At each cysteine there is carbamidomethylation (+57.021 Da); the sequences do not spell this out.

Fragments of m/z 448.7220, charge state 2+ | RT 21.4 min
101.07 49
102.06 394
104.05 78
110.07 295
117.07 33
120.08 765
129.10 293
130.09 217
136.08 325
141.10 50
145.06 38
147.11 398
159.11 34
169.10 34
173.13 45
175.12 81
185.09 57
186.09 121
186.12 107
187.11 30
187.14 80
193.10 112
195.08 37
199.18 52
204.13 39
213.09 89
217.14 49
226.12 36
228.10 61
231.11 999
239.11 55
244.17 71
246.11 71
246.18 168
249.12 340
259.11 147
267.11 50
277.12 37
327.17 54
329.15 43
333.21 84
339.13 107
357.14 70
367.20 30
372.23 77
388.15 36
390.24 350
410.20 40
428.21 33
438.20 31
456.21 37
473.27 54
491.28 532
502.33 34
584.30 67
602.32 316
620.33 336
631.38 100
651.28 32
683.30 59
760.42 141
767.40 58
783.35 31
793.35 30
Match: EFETGSVK
Reliability: almost certain
Other candidates: n/a
Monoisotopic mass: 895.4287 Da | Bonds covered: 7 of 7 | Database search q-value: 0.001 | Protein: Large ribosomal subunit protein bL31 (rpmE, A0A9Q5JQN9) | Position in protein: 21-28 | Order not shown by the fragments: none
Peak labels: 147.11 (y1), 246.18 (y2), 333.21 (y3), 390.24 (y4), 491.28 (y5), 620.33 (y6), 767.40 (y7), 277.12 (b2), 129.10 (y1-18), 130.09 (y1-17), 372.23 (y4-18), 187.11 (y4-17^2), 473.27 (y5-18), 602.32 (y6-18), 259.11 (b2-18), 388.15 (b3-18), 102.06 (a1), 249.12 (a2), 117.07 (internal-GS-28), 145.06 (internal-GS), 228.10 (internal-TGS-18), 246.11 (internal-TGS), 120.08 (immonium F)

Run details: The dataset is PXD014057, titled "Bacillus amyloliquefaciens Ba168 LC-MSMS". The sample was obtained from Bacillus amyloliquefaciens. The sample: strain: Ba168 (CGMCC 6462); material: culture supernatant proteins; medium: inorganic nitrogen medium (glucose, ammonium sulfate); time: 72 h; extract: ammonium sulfate precipitate, tryptic digest. Protease used: trypsin. Instrument used: Q Exactive.